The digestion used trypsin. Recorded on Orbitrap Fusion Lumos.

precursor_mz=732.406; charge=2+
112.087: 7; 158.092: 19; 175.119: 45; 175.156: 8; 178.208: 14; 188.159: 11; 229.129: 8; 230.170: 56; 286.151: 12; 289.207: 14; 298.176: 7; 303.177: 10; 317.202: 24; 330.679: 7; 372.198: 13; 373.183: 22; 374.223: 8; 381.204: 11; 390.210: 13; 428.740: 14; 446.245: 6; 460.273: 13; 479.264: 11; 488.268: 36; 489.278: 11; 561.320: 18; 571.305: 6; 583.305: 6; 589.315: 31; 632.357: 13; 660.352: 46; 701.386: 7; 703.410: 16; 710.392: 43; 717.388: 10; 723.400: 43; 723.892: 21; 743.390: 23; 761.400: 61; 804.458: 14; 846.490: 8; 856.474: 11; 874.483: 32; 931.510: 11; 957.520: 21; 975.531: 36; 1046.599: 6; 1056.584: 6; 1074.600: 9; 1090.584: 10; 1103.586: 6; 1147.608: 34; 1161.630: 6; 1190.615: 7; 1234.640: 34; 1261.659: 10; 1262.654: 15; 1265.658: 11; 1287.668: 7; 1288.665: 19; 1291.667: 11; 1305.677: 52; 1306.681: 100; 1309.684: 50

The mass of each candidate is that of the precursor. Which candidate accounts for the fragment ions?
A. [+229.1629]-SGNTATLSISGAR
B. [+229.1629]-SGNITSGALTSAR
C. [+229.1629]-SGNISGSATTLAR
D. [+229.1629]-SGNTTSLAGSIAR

Choice A ([+229.1629]-SGNTATLSISGAR).

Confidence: high
Assigned peaks:
  761.400 b6+
  230.170 intact tag
  660.352 b5+
  175.119 y1+
  723.400 prec-H2O++
  488.268 b3+
  1147.608 y12+
  874.483 b7+
  589.315 b4+
  317.202 b1+
  743.390 b6-H2O+
  373.183 y4-NH3+
  723.892 prec-NH3++
  158.092 y1-NH3+
  561.320 a4+
  703.410 y7+
  804.458 y8+
  289.207 a1+
  460.273 a3+
  632.357 a5+
  372.198 y4-H2O+
  390.210 y4+
  286.151 y3-NH3+
  856.474 b7-H2O+
  1090.584 y11+
  303.177 y3+
  1074.600 b9+
  229.129 y2-NH3+
  374.223 b2+
  846.490 a7+
  112.087 Imm-R-NH3
  1161.630 b10+
  571.305 b4-H2O+
  1046.599 a9+
  1056.584 b9-H2O+